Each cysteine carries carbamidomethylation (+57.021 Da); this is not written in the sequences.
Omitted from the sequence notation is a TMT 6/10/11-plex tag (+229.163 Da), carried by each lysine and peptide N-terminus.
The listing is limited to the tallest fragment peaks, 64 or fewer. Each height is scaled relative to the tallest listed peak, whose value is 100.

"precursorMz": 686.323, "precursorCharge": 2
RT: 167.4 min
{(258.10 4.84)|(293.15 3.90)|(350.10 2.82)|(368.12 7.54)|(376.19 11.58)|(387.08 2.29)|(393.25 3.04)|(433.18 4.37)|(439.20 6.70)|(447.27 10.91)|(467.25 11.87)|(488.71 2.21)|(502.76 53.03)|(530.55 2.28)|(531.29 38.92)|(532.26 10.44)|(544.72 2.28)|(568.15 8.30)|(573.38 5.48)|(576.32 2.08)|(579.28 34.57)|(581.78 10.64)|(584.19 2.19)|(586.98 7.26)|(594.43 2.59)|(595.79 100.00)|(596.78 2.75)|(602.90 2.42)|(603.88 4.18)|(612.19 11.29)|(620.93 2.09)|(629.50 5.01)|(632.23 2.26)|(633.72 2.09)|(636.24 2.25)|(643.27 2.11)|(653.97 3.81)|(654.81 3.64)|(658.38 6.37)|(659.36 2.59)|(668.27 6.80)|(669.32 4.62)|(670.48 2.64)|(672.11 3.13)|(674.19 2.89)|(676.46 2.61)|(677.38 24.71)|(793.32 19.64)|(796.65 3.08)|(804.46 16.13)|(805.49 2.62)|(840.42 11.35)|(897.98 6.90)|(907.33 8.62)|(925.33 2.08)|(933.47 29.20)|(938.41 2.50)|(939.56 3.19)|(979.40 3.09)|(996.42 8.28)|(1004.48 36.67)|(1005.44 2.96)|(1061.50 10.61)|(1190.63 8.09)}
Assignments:
293.15: y2-H2O
350.10: y3-H2O
368.12: y3
393.25: b1
439.20: y4
568.15: y5
579.28: b2
658.38: b3-H2O
676.46: b3
677.38: parent-H2O++
793.32: y7
804.46: b4
805.49: b4 isotope
933.47: b5
979.40: y8
1004.48: b6
1005.44: b6 isotope
1061.50: b7
1190.63: b8
Top hit: YWPQEAGEY - 99%
Theoretical neutral mass: 1370.6346 Da; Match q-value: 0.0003; From protein: Filamin A (Flna, A0A8I5ZV49); Position in protein: 635-643; Protein's organism: Rattus norvegicus; Order taken from the database: none

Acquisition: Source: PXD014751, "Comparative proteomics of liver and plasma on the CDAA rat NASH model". In terms of species, the sample is from Rattus norvegicus. Recorded for this sample: strain: Han Wistar (RjHan:WI); time: 12 weeks on diet; diet: CDAA and CSAA animals mixed in one TMT plex. Digestion: trypsin. The instrument in this experiment was Orbitrap Fusion Lumos; ions were fragmented by CID. Fragment masses are of low resolution, good to about 0.5 m/z.